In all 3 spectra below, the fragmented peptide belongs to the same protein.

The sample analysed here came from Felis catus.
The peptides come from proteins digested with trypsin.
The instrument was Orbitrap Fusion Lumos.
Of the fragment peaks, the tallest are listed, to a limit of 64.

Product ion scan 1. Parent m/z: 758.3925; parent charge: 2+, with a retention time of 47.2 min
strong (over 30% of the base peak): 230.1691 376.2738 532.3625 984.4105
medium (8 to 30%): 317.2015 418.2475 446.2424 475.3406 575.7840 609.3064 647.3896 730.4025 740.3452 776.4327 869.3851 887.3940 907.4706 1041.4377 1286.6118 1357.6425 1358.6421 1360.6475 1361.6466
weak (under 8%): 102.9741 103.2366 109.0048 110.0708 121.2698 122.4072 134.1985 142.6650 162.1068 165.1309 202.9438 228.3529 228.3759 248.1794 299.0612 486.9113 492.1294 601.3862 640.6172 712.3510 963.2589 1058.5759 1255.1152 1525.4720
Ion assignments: 532.3625 y3+ | 984.4105 b6+ | 230.1691 tag ion | 376.2738 y1+ | 446.2424 b2+ | 740.3452 b4+ | 869.3851 b5+ | 609.3064 b3+ | 647.3896 y4+ | 317.2015 b1+ | 418.2475 a2+ | 907.4706 y6+ | 1041.4377 b7+ | 776.4327 y5+ | 475.3406 y2+ | 712.3510 a4+
Top candidate: [TMT6plex]-SEYMEN[Deamidated]GVK[TMT6plex]
Certainty: 99%
Lower-ranked matches: n/a

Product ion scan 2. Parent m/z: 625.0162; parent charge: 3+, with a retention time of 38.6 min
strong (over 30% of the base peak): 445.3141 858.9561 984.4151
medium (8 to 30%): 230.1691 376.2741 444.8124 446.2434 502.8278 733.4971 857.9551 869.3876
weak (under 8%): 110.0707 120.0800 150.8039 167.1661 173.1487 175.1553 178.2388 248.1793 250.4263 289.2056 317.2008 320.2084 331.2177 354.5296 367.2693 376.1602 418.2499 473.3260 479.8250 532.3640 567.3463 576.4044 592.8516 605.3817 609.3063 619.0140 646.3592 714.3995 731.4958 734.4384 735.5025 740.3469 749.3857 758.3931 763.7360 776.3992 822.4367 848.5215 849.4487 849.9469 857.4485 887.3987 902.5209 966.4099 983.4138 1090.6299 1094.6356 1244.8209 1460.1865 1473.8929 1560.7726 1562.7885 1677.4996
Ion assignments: 445.3141 y4++ | 984.4151 b6+ | 230.1691 tag ion | 502.8278 y5++ | 869.3876 b5+ | 446.2434 b2+ | 376.2741 y1+ | 714.3995 y8++ | 609.3063 b3+ | 740.3469 b4+ | 619.0140 p-H2O+++ | 317.2008 b1+ | 367.2693 y2++ | 289.2056 a1+ | 749.3857 b9++ | 966.4099 b6-H2O+ | 567.3463 y6++ | 418.2499 a2+
Top candidate: [TMT6plex]-SEYMEN[Deamidated]GVK[TMT6plex]K[TMT6plex]
Certainty: 99%
Lower-ranked matches: n/a

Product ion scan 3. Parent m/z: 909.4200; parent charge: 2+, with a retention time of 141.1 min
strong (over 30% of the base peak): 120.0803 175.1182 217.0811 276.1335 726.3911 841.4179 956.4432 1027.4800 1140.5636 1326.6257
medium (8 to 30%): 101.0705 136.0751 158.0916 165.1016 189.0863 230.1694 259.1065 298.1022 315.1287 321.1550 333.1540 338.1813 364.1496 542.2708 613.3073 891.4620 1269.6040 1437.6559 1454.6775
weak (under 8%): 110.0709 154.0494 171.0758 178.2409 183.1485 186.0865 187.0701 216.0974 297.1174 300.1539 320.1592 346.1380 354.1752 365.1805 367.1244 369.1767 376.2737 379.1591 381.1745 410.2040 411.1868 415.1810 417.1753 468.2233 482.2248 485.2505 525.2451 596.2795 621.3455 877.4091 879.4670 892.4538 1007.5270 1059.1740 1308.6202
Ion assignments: 1027.4800 y9+ | 1326.6257 y12+ | 120.0803 imm(F) | 726.3911 y6+ | 841.4179 y7+ | 1140.5636 y10+ | 956.4432 y8+ | 217.0811 b2+ | 276.1335 int(FQ) | 175.1182 y1+ | 613.3073 y5+ | 542.2708 y4+ | 189.0863 a2+ | 1269.6040 y11+ | 136.0751 imm(Y) | 338.1813 y2+ | 1437.6559 y13-NH3+ | 321.1550 y2-NH3+ | 364.1496 b3+ | 1454.6775 y13+ | 315.1287 int(QGE) | 101.0705 imm(Q) | 333.1540 int(FQG) | 158.0916 y1-NH3+ | 415.1810 int(LADD) | 186.0865 int(QG) | 1308.6202 y12-H2O+ | 297.1174 int(QGE-H2O) | 300.1539 int(GEL) | 346.1380 b3-H2O+ | 187.0701 int(GE) | 596.2795 y5-NH3+ | 485.2505 y3+ | 468.2233 y3-NH3+ | 525.2451 y4-NH3+
Top candidate: SEFQGELADDLAGFYR
Certainty: 99%
Lower-ranked matches: n/a

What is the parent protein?
Aminopeptidase N (ANPEP, P79171).

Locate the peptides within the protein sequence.
SEFQGELADDLAGFYR (179-194), SEYMENGVK (195-203), SEYMENGVKK (195-204).

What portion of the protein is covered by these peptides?
Sequence coverage: 26/967 residues, 3%.